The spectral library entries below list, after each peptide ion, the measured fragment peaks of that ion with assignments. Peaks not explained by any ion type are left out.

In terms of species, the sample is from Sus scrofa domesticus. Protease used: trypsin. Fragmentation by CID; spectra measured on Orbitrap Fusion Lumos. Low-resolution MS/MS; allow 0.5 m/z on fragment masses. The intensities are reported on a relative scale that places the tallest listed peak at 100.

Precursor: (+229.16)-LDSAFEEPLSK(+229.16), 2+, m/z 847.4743
673.36 / 100.0 (y4)
458.14 / 71.1 (b2)
1021.31 / 70.8 (b7)
838.84 / 61.1 (parent-H2O^2)
892.48 / 46.7 (b6)
1236.64 / 35.6 (y9)
802.41 / 35.1 (y5)
763.32 / 34.4 (b5)
616.24 / 32.2 (b4)
Conf.: 99%